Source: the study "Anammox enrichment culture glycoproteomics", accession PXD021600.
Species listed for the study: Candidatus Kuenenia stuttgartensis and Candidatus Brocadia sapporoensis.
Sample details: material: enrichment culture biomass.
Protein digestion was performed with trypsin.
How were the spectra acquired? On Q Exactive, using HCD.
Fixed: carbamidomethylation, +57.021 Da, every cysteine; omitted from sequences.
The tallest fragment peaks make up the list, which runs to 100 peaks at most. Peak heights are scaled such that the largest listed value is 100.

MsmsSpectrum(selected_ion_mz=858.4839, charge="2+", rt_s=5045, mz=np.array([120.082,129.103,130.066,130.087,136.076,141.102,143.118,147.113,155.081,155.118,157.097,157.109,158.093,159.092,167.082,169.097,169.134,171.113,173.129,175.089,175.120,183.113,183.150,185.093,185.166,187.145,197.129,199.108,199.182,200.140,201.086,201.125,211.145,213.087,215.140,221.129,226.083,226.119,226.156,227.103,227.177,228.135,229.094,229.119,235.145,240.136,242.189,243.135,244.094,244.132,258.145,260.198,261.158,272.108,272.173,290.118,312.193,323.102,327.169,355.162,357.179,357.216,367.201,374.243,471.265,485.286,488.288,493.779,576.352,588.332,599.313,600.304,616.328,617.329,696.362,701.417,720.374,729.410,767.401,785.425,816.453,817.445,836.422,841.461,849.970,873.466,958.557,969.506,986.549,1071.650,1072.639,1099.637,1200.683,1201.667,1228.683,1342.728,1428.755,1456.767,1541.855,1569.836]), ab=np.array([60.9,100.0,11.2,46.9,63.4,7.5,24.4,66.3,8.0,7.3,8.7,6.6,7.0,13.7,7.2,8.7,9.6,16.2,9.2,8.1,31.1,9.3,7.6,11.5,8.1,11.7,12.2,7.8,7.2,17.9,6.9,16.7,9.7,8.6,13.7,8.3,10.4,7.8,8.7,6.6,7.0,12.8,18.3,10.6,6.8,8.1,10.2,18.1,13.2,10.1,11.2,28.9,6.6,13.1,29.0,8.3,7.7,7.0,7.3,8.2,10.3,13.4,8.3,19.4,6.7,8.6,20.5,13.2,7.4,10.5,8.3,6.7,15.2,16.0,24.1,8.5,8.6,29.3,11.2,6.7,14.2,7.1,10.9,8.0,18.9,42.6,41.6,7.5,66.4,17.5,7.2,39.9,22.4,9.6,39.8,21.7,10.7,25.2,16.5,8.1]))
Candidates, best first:
  RLTNMLSGILENNLK [secure, 99%]
Calculated monoisotopic mass: 1714.9400 Da; Mass error: +7.7 ppm; Matched intensity: 51%; Cleavages seen: 11 of 14; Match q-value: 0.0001; Measured neutral mass: 1714.953 Da; Order not fixed by the main ion series: R1-N4
Annotation: 147.113 y1 +K | 260.198 y2 +L | 374.243 y3 +N | 488.288 y4 +N | 617.329 y5 +E | 485.286 b4 | 616.328 b5 +M | 729.410 b6 +L | 816.453 b7 +S | 873.466 b8 +G | 986.549 b9 +I | 493.779 b9(2+) | 1099.637 b10 +L | 1228.683 b11 +E | 1342.728 b12 +N | 1456.767 b13 +N | 1569.836 b14 +L | 785.425 b14(2+) | 129.103 y1-H2O | 130.087 y1-NH3 | 242.189 y2-H2O | 357.216 y3-NH3 | 599.313 y5-H2O | 600.304 y5-NH3 | 1428.755 y13-H2O | 1541.855 y14-H2O | 720.374 b13-NH3(2+) | 588.332 a5 | 701.417 a6 | 958.557 a9 | 1200.683 a11 | 849.970 prec-NH3(2+) | 240.136 internal LSG-H2O | 258.145 internal LSG | 357.179 internal LEN